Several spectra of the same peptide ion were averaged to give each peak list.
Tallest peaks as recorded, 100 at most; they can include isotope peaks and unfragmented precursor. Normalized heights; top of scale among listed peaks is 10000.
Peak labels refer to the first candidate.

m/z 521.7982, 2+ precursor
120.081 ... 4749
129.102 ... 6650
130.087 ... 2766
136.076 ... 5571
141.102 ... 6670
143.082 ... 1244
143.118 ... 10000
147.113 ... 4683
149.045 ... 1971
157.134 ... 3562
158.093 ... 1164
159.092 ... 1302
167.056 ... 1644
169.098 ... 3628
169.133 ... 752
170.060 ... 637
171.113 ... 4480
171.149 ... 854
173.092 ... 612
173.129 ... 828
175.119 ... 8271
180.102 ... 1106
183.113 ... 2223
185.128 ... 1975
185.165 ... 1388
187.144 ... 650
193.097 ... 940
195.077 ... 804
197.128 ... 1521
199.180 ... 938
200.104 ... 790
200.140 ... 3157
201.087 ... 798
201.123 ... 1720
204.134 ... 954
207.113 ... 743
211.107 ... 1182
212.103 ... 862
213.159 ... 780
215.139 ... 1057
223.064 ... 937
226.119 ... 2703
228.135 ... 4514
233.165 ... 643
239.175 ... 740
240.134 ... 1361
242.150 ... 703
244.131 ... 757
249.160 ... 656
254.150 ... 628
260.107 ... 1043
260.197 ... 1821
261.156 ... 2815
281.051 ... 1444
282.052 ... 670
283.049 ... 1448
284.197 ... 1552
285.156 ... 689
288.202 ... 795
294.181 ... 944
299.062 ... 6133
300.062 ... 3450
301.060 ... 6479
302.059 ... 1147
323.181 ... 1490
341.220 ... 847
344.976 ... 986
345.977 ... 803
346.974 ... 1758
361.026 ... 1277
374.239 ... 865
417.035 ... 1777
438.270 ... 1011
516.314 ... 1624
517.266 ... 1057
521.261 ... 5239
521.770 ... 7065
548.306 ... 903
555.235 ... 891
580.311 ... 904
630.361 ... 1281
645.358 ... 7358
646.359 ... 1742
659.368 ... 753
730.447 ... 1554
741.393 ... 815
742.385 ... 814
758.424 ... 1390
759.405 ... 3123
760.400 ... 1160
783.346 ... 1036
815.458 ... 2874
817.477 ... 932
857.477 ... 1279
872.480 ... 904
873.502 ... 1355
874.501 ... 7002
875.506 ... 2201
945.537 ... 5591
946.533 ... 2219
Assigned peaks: 175.119 [y1] | 516.314 [y4] | 730.447 [y6] | 817.477 [y7] | 874.501 [y8] | 945.537 [y9] | 169.098 [b2] | 226.119 [b3] | 158.093 [y1-NH3] | 857.477 [y8-NH3] | 141.102 [a2] | 875.506 [y8 isotope] | 946.533 [y9 isotope]
Leading candidate: PAGSTILIDR [99%]
Mods: none
Calculated monoisotopic mass: 1041.5819 Da
Matched intensity: 21%
Bond coverage: 6 of 9
From protein: Inducible lysine decarboxylase (cadA, P0A9H3)
Protein positions: 233-242

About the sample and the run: Sample from Escherichia coli. Fragmentation by HCD.